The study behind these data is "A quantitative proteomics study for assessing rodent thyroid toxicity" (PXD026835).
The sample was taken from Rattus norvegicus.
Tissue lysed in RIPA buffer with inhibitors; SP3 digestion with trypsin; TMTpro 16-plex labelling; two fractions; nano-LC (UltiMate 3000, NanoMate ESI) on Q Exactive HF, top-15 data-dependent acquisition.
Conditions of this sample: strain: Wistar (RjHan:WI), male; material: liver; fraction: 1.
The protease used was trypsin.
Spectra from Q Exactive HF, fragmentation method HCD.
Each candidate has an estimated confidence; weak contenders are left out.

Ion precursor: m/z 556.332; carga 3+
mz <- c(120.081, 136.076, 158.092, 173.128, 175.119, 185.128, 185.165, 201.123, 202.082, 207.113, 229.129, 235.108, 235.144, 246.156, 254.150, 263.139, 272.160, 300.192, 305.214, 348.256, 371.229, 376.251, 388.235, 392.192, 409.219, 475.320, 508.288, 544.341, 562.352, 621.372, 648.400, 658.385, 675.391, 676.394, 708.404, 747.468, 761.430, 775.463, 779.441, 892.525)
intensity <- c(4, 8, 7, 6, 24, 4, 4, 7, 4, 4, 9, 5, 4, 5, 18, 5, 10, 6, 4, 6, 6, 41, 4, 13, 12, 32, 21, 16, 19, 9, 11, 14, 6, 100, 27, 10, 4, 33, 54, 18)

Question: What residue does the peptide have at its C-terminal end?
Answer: Arginine, symbol R.

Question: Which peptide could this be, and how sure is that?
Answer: [+304.2071]-AVSNVIASLVYAR (almost certain)

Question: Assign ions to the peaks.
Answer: 175.12 y1; 246.16 y2; 409.22 y3; 508.29 y4; 621.37 y5; 708.40 y6; 779.44 y7; 892.53 y8; 376.25 b1; 475.32 b2; 562.35 b3; 676.39 b4; 775.46 b5; 158.09 y1-NH3; 229.13 y2-NH3; 392.19 y3-NH3; 761.43 y7-H2O; 544.34 b3-H2O; 658.39 b4-H2O; 348.26 a1; 648.40 a4; 747.47 a5; 173.13 internal SL-CO; 185.13 internal IA; 201.12 internal SL; 202.08 internal SN; 207.11 internal YA-CO; 235.11 internal YA; 235.14 internal VY-CO; 254.15 internal IAS-H2O; 263.14 internal VY; 272.16 internal IAS; 300.19 internal SLV; 371.23 internal VIAS; 136.08 imm Y; 305.21 tag ion

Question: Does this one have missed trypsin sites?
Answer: The peptide contains none.

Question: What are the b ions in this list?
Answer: b1, b2, b3, b4 and b5.